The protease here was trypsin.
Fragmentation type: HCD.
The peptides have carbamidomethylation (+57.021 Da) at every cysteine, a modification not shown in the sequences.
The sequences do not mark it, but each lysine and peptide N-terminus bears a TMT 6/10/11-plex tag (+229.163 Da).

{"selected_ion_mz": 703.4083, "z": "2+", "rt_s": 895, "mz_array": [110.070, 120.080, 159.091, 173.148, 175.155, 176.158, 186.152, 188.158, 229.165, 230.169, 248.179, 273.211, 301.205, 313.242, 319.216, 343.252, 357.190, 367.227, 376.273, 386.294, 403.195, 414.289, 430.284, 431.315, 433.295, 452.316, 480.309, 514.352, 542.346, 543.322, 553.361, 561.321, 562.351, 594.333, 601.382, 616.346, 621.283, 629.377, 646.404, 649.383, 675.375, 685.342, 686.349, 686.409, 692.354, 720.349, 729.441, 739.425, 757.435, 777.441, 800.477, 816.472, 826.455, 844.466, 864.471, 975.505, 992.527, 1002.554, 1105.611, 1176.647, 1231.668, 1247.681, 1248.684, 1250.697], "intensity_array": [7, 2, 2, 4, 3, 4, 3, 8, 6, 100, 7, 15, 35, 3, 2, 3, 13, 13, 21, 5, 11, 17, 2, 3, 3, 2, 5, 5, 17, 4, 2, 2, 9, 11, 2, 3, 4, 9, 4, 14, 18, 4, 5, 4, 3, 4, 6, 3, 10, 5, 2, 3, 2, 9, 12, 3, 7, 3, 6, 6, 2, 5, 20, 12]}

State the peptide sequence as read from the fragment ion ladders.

The precursor's neutral mass is 1404.802 Da, given m/z 703.4083 and charge 2+.

For the y series, read from the C-terminus and start from water plus a proton (19.018):
y1 376.273: +357.255 = K(+229.16)
y2 562.351: +186.078 = W
y3 649.383: +87.032 = S
y4 777.441: +128.058 = Q
y5 864.471: +87.030 = S
y6 992.527: +128.056 = Q
y7 1105.611: +113.084 = L/I
Mass difference, last y ion to MH+: 300.20 = A with the terminal +229.16

Series: b; read from: N-terminus; start: a proton (1.007):
b1 301.205: +300.198 = A with the terminal +229.16
b2 414.289: +113.084 = L/I
b3 542.346: +128.057 = Q
b4 629.377: +87.031 = S
b5 757.435: +128.058 = Q
b6 844.466: +87.031 = S
The gap from the last b ion to the whole peptide (MH+, less water) is 543.33, which corresponds to a gap that fits K(+229.16) + W (order open)

The peptide ALQSQSWK is the match, with a theoretical mass of 1404.813 Da. The masses do not tell L from I, so that choice is not read from the ladders.

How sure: high
Assigned peaks: 230.169 [whole tag]; 301.205 [b1]; 376.273 [y1]; 542.346 [b3]; 414.289 [b2]; 273.211 [a1]; 649.383 [y3]; 864.471 [y5]; 757.435 [b5]; 844.466 [b6]; 562.351 [y2]; 629.377 [b4]; 992.527 [y6]; 1105.611 [y7]; 729.441 [a5]; 386.294 [a2]; 514.352 [a3]; 777.441 [y4]; 975.505 [y6-NH3]; 739.425 [b5-H2O]; 816.472 [a6]; 601.382 [a4]; 826.455 [b6-H2O]; 159.091 [immonium W]